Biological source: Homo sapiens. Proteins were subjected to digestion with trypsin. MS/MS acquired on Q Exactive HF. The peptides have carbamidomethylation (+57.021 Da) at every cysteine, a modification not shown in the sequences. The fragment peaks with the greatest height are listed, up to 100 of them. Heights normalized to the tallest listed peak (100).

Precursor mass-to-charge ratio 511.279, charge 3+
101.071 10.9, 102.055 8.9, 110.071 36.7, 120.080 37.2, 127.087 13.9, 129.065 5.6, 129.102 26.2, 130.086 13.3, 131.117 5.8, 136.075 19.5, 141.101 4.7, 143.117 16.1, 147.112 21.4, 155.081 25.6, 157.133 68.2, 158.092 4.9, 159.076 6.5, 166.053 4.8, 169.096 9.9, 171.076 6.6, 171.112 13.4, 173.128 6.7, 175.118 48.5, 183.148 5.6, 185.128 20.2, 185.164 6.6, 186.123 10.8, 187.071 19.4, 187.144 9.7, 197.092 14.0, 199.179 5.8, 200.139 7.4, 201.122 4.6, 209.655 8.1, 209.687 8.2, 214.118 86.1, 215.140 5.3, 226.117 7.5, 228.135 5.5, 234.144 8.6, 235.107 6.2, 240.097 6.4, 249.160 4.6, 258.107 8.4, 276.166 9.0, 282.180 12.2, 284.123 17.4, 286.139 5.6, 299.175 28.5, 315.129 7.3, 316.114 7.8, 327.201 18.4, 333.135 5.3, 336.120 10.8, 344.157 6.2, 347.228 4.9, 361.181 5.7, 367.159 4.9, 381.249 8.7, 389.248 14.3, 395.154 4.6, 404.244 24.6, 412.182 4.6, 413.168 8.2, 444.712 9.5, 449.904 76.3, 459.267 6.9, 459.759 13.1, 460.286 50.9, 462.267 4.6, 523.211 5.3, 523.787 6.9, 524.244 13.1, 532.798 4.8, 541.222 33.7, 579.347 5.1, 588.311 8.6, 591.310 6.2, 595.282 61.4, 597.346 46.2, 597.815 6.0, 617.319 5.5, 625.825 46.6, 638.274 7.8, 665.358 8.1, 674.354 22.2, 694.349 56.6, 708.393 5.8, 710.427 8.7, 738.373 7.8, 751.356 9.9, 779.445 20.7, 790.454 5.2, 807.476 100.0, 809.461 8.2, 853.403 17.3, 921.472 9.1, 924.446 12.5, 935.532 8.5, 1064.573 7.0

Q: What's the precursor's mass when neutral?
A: That works out to 1530.815 Da: (m/z − 1.00728) × 3.

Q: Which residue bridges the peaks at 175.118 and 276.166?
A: The distance between the peaks is 101.048, which fits the residue mass of threonine (T), 101.048.

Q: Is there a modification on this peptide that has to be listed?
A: Yes, deamidation on Q6.

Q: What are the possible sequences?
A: ALPGEQ(+0.98)QPLHALTR
Confidence: 0.85
Other candidates: ALPGEQQ(+0.98)PLHALTR (confidence 0.15)
These differ only in where the modification sits.

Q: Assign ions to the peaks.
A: Imm-Q at 101.071; Imm-E at 102.055; Imm-H at 110.071; a2 at 157.133; y1-NH3 at 158.092; y1 at 175.118; b2 at 185.128; y3-H2O++ at 186.123; y2 at 276.166; b3 at 282.180; int(PGE) at 284.123; y5++ at 299.175; int(GEQ(+0.98)) at 316.114; y3 at 389.248; y7++ at 404.244; int(PGEQ(+0.98)) at 413.168; y12+++ at 449.904; y8-H2O++ at 459.267; y8-NH3++ at 459.759; y4 at 460.286; y9-H2O++ at 523.787; y9++ at 532.798; int(PGEQ(+0.98)Q) at 541.222; y10-H2O++ at 588.311; y5 at 597.346; y11++ at 625.825; int(PGEQ(+0.98)QP) at 638.274; y12++ at 674.354; y6 at 710.427; y7-NH3 at 790.454; y7 at 807.476; y8 at 935.532; y9 at 1064.573